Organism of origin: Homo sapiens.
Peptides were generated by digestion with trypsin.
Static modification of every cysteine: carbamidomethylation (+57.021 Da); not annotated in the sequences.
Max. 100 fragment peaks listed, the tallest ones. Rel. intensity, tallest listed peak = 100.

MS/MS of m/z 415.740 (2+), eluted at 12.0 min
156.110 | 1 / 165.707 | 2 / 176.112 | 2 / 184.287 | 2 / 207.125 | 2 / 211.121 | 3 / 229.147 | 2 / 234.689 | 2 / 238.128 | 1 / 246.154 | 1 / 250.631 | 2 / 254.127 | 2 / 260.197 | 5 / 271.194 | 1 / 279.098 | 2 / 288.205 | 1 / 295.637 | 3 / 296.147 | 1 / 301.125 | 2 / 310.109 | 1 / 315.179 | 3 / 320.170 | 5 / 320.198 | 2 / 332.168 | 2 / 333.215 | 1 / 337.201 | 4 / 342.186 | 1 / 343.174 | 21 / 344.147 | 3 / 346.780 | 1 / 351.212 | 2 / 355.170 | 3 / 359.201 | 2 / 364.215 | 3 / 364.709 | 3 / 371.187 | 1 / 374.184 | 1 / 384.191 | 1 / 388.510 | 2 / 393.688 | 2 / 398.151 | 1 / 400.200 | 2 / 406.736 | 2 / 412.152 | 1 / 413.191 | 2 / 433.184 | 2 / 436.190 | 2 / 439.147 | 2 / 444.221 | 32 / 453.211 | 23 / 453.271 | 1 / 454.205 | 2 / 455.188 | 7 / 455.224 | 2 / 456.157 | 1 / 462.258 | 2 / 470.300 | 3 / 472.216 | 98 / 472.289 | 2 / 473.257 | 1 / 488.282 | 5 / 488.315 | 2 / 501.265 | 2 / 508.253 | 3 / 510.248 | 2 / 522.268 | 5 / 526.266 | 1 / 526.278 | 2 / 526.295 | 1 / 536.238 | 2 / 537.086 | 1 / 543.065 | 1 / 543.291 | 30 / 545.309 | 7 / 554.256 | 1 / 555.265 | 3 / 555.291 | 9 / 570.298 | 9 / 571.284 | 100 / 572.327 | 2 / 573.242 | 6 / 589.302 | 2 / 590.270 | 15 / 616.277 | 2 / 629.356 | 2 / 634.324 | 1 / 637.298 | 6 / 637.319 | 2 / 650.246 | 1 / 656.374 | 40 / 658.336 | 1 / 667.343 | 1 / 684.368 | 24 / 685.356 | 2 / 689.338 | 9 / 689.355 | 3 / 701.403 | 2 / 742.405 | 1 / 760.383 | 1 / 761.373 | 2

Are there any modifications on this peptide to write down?
No modifications to list.

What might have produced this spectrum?
ARDEVIK
Conf.: 85%

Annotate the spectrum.
260.20 y2
343.17 b3
472.22 b4
571.28 b5
684.37 b6
470.30 y4-18
742.41 y6-17
211.12 b2-17
454.21 b4-18
455.19 b4-17
554.26 b5-17
667.34 b6-17
315.18 a3
444.22 a4
543.29 a5
656.37 a6
406.74 precursor-18^2
344.15 internal DEV

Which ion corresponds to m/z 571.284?
At m/z 571.284: b5, corresponding to the first 5 residues (ARDEV), charge 1+.

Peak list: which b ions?
b3, b4, b5 and b6.

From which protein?
Myosin-10 (MYH10, P35580), residues 1639 to 1645.